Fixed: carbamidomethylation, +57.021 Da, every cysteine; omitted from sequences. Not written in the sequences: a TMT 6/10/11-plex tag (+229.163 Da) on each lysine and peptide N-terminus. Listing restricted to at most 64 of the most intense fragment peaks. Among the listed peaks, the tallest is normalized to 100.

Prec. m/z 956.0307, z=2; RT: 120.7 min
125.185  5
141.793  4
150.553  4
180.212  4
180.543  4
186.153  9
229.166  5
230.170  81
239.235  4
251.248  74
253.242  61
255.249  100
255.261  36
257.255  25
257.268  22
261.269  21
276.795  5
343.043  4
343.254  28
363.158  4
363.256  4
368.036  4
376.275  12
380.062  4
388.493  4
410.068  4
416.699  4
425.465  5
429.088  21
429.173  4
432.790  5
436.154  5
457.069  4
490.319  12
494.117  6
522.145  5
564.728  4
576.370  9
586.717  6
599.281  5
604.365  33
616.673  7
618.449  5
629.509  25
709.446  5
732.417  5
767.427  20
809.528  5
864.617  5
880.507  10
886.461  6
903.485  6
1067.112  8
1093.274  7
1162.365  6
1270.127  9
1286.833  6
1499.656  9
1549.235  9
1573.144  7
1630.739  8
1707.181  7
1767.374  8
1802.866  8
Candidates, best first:
* LFNYIQGNNQNK [0.99]
Modifications: only the fixed ones; Calculated monoisotopic mass: 1910.0416 Da; Explained intensity: 26%; Backbone bonds with an ion: 8 of 11; Taxon: Cyprinodon variegatus; Order taken from the database: G7-N8, N9-N11
Explained peaks: [(230.170, "cleaved tag"), (343.254, "b1"), (376.275, "y1"), (490.319, "b2"), (576.370, "a3"), (604.365, "b3"), (732.417, "y4"), (767.427, "b4"), (880.507, "b5"), (886.461, "y6-NH3"), (903.485, "y6")]

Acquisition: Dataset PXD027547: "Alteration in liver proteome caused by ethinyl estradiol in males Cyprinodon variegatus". This sample is of Cyprinodon variegatus origin. Conditions of this sample: run type: fraction series; material: liver; sex: male; TMT mix: 5 ethinyl estradiol 100 ng/L pools and 5 solvent control (DMSO) pools; time: 7 days exposure. Peptides were generated by digestion with trypsin. Instrument for these spectra: LTQ Orbitrap Elite.